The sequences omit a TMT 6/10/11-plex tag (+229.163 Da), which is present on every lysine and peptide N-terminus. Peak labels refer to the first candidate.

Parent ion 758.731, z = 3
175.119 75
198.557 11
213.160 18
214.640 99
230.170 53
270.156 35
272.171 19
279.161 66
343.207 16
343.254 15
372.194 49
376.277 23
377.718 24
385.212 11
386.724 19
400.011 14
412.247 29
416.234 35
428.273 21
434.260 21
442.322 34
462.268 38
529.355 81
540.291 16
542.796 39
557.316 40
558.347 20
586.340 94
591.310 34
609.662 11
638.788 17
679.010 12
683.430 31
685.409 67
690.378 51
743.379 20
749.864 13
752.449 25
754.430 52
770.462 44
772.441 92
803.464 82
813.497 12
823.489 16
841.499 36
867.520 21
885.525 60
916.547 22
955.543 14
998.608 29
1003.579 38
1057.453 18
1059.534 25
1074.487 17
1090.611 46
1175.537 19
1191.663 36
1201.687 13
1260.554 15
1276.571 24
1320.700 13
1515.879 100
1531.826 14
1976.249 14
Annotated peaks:
y1: 175.119
y3: 428.273
y3++: 214.640
y4: 557.316
y4++: 279.161
y6: 743.379
y6++: 372.194
y9: 1074.487
y10: 1175.537
y11: 1276.571
y11++: 638.788
b2: 416.234
b4: 586.340
b5: 685.409
b6: 772.441
b7: 885.525
b8: 998.608
y4-NH3: 540.291
y4-H2O++: 270.156
y9-NH3: 1057.453
b6-H2O: 754.430
b7-H2O: 867.520
a4: 558.347
internal LV: 213.160
intact tag: 230.170
Putative peptide: ADGLVSLLTTSEDADEPRR (confidence 99%)
Chemical formula: C92[13C]4H161N26[15N]O36 | Explained intensity: 49% | Bonds covered: 12 of 18 | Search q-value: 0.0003 | Residues whose order the peaks leave open: A1-D2, G3-L4, S11-D13, A14-D15, P17-R18

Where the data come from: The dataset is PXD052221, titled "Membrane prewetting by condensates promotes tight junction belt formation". Material from Canis lupus familiaris was analysed. The sample: strain: MDCK-II. The proteins had been digested by trypsin. The measurements were made on Orbitrap Fusion Lumos.